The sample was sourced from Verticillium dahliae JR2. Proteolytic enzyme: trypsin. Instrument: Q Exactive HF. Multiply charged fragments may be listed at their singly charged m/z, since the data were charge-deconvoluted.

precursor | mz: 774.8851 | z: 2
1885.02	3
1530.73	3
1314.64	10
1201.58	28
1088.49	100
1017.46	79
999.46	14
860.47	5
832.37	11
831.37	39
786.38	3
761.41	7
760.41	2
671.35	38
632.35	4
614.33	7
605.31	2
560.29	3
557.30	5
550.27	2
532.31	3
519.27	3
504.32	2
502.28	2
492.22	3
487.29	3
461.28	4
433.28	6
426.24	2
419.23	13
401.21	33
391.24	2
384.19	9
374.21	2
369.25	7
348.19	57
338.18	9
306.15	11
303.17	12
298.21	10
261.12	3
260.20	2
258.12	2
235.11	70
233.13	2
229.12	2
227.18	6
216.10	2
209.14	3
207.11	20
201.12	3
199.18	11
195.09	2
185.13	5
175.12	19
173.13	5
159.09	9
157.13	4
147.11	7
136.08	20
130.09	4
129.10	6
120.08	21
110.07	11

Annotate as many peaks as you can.
175.12 (y(1)) | 401.21 (y(3)) | 557.30 (y(5)) | 614.33 (y(6)) | 671.35 (y(7)) | 831.37 (y(8)) | 1017.46 (y(9)) | 1088.49 (y(10)) | 1201.58 (y(11)) | 235.11 (b(2)) | 348.19 (b(3)) | 461.28 (b(4)) | 532.31 (b(5)) | 384.19 (y(3)-NH3) | 207.11 (a(2)) | 433.28 (a(4)) | 504.32 (a(5)) | 157.13 (int. AL-CO) | 185.13 (int. AL) | 199.18 (int. LI-CO) | 227.18 (int. LI) | 258.12 (int. AW) | 298.21 (int. ALI) | 369.25 (int. ALIA) | 136.08 (imm(Y)) | 159.09 (imm(W))

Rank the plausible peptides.
YALIAWC[Carbamidomethyl]GGGVPER (99%)